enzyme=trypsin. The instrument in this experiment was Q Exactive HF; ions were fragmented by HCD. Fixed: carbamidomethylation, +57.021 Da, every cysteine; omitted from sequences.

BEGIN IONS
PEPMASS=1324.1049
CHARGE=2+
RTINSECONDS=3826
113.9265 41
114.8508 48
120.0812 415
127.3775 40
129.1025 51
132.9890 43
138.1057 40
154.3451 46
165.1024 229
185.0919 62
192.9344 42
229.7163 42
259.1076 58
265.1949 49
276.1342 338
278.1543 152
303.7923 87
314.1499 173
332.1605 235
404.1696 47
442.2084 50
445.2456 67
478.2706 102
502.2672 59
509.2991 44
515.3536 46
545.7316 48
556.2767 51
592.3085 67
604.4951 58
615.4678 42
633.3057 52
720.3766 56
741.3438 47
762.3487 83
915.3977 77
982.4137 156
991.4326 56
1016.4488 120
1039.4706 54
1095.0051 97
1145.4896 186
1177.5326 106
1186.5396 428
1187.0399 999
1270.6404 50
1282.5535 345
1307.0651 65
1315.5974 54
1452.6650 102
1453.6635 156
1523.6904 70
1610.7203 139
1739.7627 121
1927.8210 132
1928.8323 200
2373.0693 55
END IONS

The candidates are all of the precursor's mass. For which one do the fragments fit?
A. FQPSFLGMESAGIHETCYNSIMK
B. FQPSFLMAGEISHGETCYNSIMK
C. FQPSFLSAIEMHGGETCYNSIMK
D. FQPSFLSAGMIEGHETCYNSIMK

A, sequence FQPSFLGMESAGIHETCYNSIMK. How many b and y ions match? 16 for A, 10 for B, 10 for C and 11 for D.

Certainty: 0.99
Peak identities: [(278.1543, "y(2) +MK"), (478.2706, "y(4) +SI"), (592.3085, "y(5) +N"), (915.3977, "y(7) +CY"), (1016.4488, "y(8) +T"), (1145.4896, "y(9) +E"), (1282.5535, "y(10) +H"), (1452.6650, "y(12) +GI"), (1523.6904, "y(13) +A"), (762.3487, "y(13)++"), (1610.7203, "y(14) +S"), (1739.7627, "y(15) +E"), (1927.8210, "y(17) +GM"), (1186.5396, "y(21)++"), (276.1342, "b(2) +FQ"), (720.3766, "b(6)"), (129.1025, "y(1)-H2O"), (259.1076, "b(2)-NH3"), (442.2084, "b(4)-H2O"), (1177.5326, "b(11)-H2O"), (1315.5974, "precursor-NH3++"), (185.0919, "internal-PS"), (314.1499, "internal-PSF-H2O"), (332.1605, "internal-PSF"), (445.2456, "internal-PSFL"), (502.2672, "internal-PSFLG"), (633.3057, "internal-PSFLGM"), (120.0812, "F immonium"), (1187.0399, "y(21)++ isotope"), (1453.6635, "y(12) isotope"), (1928.8323, "y(17) isotope")]